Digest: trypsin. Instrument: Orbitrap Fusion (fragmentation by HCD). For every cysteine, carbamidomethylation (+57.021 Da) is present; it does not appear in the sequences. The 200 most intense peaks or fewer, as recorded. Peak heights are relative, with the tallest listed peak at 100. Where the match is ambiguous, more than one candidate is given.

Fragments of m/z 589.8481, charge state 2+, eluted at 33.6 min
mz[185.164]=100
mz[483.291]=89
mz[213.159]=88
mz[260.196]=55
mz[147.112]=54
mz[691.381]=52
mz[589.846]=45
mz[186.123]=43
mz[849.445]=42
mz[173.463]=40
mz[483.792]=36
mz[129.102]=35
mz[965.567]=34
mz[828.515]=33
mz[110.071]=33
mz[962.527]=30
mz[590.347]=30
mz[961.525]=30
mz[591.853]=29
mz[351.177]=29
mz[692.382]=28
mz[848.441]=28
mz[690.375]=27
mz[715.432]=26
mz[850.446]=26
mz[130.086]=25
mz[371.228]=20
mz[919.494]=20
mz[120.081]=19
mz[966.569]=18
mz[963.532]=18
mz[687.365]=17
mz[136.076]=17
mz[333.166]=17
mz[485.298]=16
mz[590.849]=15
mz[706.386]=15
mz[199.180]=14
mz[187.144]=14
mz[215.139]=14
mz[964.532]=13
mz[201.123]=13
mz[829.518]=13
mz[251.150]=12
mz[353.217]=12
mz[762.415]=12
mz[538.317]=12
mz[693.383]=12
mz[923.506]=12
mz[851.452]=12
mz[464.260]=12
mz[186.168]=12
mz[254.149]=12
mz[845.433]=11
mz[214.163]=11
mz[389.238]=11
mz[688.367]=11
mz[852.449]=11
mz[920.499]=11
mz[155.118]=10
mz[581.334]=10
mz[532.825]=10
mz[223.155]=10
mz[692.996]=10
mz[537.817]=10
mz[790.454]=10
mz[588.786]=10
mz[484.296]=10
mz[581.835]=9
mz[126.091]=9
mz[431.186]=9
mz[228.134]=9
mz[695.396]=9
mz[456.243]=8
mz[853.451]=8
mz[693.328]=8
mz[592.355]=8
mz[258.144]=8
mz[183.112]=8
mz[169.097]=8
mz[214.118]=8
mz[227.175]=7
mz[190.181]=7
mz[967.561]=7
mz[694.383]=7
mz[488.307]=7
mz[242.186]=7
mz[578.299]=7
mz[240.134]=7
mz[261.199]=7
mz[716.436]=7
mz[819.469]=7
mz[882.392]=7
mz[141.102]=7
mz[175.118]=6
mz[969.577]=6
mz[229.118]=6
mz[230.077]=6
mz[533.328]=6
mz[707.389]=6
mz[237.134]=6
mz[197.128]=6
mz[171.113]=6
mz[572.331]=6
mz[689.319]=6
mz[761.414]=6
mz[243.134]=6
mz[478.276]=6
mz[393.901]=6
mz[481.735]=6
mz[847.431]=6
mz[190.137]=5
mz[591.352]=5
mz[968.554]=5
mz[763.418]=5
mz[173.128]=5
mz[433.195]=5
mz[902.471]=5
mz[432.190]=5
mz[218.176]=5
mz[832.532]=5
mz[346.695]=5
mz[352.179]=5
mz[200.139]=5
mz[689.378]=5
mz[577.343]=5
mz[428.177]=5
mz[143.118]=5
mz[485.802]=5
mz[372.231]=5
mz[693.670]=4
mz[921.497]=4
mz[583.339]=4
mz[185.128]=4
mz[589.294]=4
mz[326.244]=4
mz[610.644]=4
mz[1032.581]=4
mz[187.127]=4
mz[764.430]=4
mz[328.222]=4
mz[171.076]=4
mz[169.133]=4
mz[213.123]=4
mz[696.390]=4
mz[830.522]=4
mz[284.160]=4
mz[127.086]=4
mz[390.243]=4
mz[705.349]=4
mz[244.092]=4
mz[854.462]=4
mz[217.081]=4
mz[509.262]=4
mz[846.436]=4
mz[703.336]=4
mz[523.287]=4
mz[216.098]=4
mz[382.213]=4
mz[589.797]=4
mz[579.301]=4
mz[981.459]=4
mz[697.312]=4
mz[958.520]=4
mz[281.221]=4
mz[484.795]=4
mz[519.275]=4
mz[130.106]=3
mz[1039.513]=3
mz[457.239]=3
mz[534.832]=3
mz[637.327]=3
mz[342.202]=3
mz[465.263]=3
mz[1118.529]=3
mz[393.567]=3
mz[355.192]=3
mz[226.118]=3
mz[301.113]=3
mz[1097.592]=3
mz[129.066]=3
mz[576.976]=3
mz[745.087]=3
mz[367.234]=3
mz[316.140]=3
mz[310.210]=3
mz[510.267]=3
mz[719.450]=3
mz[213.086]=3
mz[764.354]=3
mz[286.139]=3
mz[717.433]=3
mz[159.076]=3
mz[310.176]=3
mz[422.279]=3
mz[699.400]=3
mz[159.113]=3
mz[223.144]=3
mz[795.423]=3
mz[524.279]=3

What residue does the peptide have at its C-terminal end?
K = lysine.

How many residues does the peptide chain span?
Its length is 10 residues.

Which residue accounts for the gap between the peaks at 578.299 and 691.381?
Delta = 113.082; match: leucine or isoleucine (L/I) (residue mass 113.084).

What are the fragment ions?
y1 +K (147.112); y2 +I (260.196); y3 +E (389.238); y4 +V (488.307); y6 +NI (715.432); y7 +I (828.515); y8 +H (965.567); y8++ (483.291); y9++ +V (532.825); b2 +NV (214.118); b3 +H (351.177); b4 +I (464.260); b5 +N (578.299); b6 +I (691.381); b7 +V (790.454); b8 +E (919.494); b9 +I (1032.581); y1-H2O (129.102); y1-NH3 (130.086); y2-H2O (242.186); y3-H2O (371.228); b3-H2O (333.166); b8-NH3 (902.471); a2 (186.123); parent-NH3++ (581.334); parent++ (589.846); internal IVE (342.202); internal NIVE (456.243); internal HINI (478.276); immonium H (110.071); y1-H2O isotope (130.106); a2 isotope (187.127); y2 isotope (261.199); b3 isotope (352.179); y3-H2O isotope (372.231); y3 isotope (390.243); b4 isotope (465.263); y8++ isotope (483.792); y8++ 2nd isotope (484.296); y8++ 3rd isotope (484.795); y9++ isotope (533.328); b5 isotope (579.301); parent-NH3++ isotope (581.835); parent++ isotope (590.347); parent++ 2nd isotope (590.849); parent++ 3rd isotope (591.352); b6 isotope (692.382); b6 2nd isotope (693.383); b6 3rd isotope (694.383); y6 isotope (716.436); y6 2nd isotope (717.433); y7 isotope (829.518); y7 2nd isotope (830.522); b8 isotope (920.499); b8 2nd isotope (921.497); y8 isotope (966.569)

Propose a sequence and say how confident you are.
1. NVHINIVEIK	0.99

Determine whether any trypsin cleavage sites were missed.
It has none.

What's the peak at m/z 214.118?
The signal at m/z 214.118 corresponds to b2, namely the first 2 residues (NV), charge 1+.

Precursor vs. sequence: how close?
The calculated value is m/z 589.8482, and the resulting error is -0.2 ppm.